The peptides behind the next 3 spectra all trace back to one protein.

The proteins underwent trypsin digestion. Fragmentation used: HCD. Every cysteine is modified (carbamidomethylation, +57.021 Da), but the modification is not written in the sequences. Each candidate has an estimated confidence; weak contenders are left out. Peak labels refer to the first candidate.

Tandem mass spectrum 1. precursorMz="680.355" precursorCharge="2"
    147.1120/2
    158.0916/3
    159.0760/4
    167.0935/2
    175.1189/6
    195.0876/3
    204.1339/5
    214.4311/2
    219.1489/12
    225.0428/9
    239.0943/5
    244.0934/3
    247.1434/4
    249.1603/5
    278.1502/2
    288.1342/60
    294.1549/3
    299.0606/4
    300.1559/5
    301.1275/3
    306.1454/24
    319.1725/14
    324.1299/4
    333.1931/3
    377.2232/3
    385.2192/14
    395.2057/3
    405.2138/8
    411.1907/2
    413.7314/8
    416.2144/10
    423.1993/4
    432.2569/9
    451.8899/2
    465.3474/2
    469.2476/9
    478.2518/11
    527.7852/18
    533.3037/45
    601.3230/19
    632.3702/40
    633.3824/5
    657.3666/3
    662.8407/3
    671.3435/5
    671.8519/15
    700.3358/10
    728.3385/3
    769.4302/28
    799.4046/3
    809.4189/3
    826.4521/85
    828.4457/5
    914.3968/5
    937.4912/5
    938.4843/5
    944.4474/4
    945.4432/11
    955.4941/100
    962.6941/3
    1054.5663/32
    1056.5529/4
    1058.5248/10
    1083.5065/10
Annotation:
ion	m/z
y1 +R	175.1189
y3 +GS	319.1725
y4 +L	432.2569
y5 +T	533.3037
y6 +V	632.3702
y7 +H	769.4302
y7^2+	385.2192
y8 +G	826.4521
y8^2+	413.7314
y9 +E	955.4941
y9^2+	478.2518
y10 +V	1054.5663
y10^2+	527.7852
y11^2+ +F	601.3230
b2 +GT	159.0760
b3 +F	306.1454
b4 +V	405.2138
b7 +EGH	728.3385
y1-NH3	158.0916
y8-NH3	809.4189
y9-H2O	937.4912
y9-H2O^2+	469.2476
b3-H2O	288.1342
a3	278.1502
parent-H2O^2+	671.3435
int GH-CO	167.0935
int GH	195.0876
int FV-CO	219.1489
int FV	247.1434
int GHV	294.1549
int EGH	324.1299
int GHVT	395.2057
int VEGH	423.1993
Best candidate: GTFVEGHVTLGSR (99%)

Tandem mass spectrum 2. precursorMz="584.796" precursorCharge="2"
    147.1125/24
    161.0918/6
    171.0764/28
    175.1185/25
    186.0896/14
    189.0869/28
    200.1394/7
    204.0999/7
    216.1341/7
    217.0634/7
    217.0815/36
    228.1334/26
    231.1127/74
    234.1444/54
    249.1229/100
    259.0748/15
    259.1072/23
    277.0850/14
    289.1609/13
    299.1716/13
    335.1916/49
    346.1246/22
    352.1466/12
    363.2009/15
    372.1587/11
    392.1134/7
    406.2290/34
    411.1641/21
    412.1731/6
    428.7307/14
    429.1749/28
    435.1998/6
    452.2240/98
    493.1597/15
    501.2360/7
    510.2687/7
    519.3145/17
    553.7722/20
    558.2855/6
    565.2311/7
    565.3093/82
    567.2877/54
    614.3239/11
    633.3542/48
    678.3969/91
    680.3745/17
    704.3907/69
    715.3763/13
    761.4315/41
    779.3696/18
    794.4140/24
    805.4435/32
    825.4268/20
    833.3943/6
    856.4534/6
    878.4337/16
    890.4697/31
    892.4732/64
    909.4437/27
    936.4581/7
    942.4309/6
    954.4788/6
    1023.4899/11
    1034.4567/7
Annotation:
ion	m/z
y1 +K	147.1125
y2 +S	234.1444
y3 +T	335.1916
y4 +A	406.2290
y5 +L	519.3145
y6 +N	633.3542
y7 +A	704.3907
y8 +T	805.4435
y9 +S	892.4732
y2-H2O	216.1341
b2-H2O	259.1072
a2	249.1229
int ANL	299.1716
Best candidate: EFSTANLATSK (99%)

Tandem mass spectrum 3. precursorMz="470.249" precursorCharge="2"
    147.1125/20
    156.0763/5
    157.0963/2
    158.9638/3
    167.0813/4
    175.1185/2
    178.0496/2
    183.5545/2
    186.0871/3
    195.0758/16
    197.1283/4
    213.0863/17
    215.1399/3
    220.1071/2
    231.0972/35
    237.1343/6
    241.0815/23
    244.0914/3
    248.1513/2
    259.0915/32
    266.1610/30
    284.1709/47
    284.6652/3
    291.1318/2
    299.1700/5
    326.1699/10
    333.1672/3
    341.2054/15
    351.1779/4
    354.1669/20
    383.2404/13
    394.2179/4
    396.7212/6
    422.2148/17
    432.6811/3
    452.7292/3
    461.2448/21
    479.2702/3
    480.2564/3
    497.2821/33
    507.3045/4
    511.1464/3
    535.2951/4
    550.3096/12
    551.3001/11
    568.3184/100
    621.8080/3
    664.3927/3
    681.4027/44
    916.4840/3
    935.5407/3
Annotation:
ion	m/z
y1 +K	147.1125
y2 +H	284.1709
y3 +V	383.2404
y4 +N	497.2821
y5 +A	568.3184
y5^2+	284.6652
y6 +I	681.4027
y6^2+	341.2054
b2 +EE	259.0915
y2-H2O	266.1610
y4-H2O	479.2702
y4-NH3	480.2564
y7-H2O^2+	396.7212
b2-H2O	241.0815
b3-H2O	354.1669
a2	231.0972
parent-H2O^2+	461.2448
int AN	186.0871
int VH	237.1343
int IAN	299.1700
int NVH	351.1779
int ANVH	422.2148
Best candidate: EEIANVHK (99%)

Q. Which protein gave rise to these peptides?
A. Acyl-[acyl-carrier-protein]--UDP-N-acetylglucosamine O-acyltransferase (B9G79_11360, A0A1Z3N9H5, Bdellovibrio bacteriovorus).

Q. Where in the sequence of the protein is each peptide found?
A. GTFVEGHVTLGSR (39-51), EFSTANLATSK (95-105), EEIANVHK (211-218).

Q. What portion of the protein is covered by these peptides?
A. Together they cover 32 out of 274 residues (12%).